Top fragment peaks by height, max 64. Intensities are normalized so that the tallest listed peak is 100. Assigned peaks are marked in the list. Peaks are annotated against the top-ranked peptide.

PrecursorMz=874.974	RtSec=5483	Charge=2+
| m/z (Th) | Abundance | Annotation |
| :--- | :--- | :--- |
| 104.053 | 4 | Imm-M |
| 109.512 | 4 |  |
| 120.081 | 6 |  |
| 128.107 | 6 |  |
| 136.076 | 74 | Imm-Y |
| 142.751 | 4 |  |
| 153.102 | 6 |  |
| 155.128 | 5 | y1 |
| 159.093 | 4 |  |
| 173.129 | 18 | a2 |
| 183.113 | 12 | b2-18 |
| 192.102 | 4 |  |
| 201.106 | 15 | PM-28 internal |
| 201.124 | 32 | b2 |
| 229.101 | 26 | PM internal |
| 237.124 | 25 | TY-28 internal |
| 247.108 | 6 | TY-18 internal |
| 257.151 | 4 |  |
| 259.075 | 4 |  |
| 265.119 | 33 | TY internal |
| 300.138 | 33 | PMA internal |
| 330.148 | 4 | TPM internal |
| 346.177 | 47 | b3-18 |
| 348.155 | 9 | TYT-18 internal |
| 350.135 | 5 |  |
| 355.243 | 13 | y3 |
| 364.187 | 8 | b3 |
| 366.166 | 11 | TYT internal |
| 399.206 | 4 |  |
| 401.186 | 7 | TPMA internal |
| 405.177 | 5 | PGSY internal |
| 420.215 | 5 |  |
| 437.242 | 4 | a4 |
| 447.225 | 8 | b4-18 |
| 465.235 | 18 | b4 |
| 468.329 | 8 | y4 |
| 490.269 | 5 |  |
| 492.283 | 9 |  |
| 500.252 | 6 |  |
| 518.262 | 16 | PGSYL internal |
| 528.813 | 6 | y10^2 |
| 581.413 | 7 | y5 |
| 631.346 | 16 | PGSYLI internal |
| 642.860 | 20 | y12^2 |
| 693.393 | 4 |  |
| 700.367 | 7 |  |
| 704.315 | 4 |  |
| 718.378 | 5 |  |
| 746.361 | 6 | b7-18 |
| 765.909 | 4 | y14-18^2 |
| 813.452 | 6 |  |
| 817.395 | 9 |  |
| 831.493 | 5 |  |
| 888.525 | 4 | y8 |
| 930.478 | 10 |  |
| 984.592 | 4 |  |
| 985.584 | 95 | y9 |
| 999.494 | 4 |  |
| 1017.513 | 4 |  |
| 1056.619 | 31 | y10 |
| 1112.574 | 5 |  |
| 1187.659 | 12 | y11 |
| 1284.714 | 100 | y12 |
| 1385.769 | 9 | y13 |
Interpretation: VTYTPMAPGSYLISIK(+8)
Probability: 99%
Mods: a heavy SILAC label on K16
Calculated mass: 1747.9310 Da
Intensity explained: 84%
Bond coverage: 11 of 15
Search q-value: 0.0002
Source protein: Filamin-A (FLNA, P21333)
Location: 2485-2500
Protein's organism: Homo sapiens
Neutral mass: 1747.933 Da
Residues the ladder does not order: V1-T2, G9-Y11, S14-I15

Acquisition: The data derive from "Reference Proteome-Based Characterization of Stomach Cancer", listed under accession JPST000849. The biological material was derived from Homo sapiens. Conditions of this sample: strain: SNU-1; material: cells; health: stomach cancer; fraction: fraction 7. Proteins were proteolysed with trypsin. Run on Q Exactive, fragmented with HCD.